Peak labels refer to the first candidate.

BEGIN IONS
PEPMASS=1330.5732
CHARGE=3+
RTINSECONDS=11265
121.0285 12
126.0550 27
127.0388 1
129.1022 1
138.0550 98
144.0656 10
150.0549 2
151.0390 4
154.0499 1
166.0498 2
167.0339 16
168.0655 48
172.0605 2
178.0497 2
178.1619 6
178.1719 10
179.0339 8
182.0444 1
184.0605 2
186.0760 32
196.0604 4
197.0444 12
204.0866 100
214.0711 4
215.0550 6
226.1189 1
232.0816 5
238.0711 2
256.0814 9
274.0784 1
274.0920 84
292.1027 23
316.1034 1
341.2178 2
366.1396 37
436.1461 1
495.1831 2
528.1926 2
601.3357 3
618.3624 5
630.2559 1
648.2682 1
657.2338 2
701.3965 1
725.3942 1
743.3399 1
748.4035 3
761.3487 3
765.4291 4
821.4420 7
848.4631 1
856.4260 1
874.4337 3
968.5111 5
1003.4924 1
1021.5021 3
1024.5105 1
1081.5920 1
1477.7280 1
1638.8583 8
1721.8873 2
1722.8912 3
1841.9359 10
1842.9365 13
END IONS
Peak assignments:
618.3624 → y5
765.4291 → y6
648.2682 → b6
761.3487 → b7
874.4337 → b8
1021.5021 → b9
129.1022 → y1-H2O
601.3357 → y5-NH3
748.4035 → y6-NH3
630.2559 → b6-H2O
743.3399 → b7-H2O
856.4260 → b8-H2O
1003.4924 → b9-H2O
138.0550 → ox HexNAc fragment
144.0656 → ox HexNAc fragment
168.0655 → ox HexNAc-2H2O
186.0760 → ox HexNAc-H2O
204.0866 → ox HexNAc
274.0920 → ox NeuAc-H2O
292.1027 → ox NeuAc
366.1396 → ox HexHexNAc
528.1926 → ox Hex2HexNAc
657.2338 → ox HexHexNAcNeuAc
1638.8583 → Y0
1841.9359 → Y1
1842.9365 → Y1 13C
Peptide matches:
1) MTQESALIFPFLNK, glycosylated (about 2351 Da of glycan, composition uncertain) (0.90)

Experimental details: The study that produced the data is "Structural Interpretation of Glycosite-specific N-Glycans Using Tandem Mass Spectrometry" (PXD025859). Recorded for this sample: organism: Mus musculus; material: brain; treatment: untreated; extract: C18 desalting, MAX then HILIC glycopeptide enrichment. Digestion of the proteins employed trypsin. Instrument: Orbitrap Fusion Lumos; fragmentation: HCD.